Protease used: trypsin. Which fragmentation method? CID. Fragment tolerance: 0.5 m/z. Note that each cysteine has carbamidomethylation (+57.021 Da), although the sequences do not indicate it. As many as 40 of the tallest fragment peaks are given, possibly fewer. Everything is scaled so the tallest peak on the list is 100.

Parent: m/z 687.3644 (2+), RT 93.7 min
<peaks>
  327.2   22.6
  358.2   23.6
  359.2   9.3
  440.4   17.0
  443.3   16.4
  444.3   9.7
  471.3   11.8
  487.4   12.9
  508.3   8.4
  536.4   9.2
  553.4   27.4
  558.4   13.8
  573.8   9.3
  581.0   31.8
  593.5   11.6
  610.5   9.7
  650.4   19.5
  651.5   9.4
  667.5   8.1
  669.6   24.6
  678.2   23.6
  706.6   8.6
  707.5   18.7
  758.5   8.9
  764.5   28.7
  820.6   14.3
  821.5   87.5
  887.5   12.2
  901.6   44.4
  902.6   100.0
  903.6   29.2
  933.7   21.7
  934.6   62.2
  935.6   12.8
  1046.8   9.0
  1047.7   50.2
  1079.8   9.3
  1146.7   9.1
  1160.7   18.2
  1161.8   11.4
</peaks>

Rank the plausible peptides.
NLVLLGGGYGNMR[Label:13C(6)15N(4)]
Confidence: 99%

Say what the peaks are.
y8 821.5, y9 934.6, y10 1047.7, y7 764.5, b5 553.4, b3 327.2, y5 650.4, y6 or b8-NH3 707.5, b4 440.4, y4 487.4, y9 iso1 935.6, b9 887.5, b6-NH3 593.5, b6 610.5, y5 iso1 651.5, b5-NH3 536.4, y11 1146.7, b8-H2O 706.6, b7 667.5

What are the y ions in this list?
y4, y5, y7, y8, y9, y10 and y11.

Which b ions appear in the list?
b3, b4, b5, b6, b7 and b9.

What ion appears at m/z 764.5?
Peak m/z 764.5 -> y7: the last 7 residues (GGYGNMR), charge 1+.